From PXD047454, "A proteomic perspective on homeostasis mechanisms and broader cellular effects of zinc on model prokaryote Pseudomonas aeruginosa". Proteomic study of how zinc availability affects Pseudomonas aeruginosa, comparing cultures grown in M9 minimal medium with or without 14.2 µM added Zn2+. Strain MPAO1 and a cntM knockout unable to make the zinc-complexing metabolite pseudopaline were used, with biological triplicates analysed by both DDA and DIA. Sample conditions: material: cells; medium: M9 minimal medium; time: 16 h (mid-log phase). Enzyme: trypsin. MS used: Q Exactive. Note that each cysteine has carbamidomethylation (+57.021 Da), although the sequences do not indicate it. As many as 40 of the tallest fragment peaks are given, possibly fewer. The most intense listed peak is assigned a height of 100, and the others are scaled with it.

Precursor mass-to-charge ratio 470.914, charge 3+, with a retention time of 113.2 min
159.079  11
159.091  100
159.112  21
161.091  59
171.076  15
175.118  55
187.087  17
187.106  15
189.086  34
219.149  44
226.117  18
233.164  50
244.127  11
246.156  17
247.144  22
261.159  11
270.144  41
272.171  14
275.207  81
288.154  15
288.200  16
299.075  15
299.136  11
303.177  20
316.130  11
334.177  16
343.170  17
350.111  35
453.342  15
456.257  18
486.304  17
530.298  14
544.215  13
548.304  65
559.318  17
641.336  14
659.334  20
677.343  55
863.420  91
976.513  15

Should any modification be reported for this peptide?
No modifications to list.

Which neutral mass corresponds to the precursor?
Neutral mass = 3 × (m/z − 1.00728) = 1409.720 Da.

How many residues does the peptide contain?
It has 12 residues.

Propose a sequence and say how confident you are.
{"TSVFIWEGTDKK": 0.99}

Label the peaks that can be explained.
y2 (275.207) | y6 (677.343) | y8 (976.513) | b2 (189.086) | b3 (288.154) | b5 (548.304) | b7 (863.420) | y3-NH3^2 (187.106) | y6-H2O (659.334) | b2-H2O (171.076) | b3-H2O (270.144) | b5-H2O (530.298) | a2 (161.091) | internal VF-CO (219.149) | internal FI-CO (233.164) | internal DK (244.127) | internal VF (247.144) | internal FI (261.159) | internal WE (316.130) | internal SVF (334.177) | imm W (159.091)

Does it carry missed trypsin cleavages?
1 (after K11).

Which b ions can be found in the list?
b2, b3, b5 and b7.

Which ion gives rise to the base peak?
m/z 159.091, ion imm W, the immonium ion of tryptophan.

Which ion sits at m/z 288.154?
The peak at m/z 288.154 is assigned to b3, which represents the first 3 residues (TSV), charge 1+.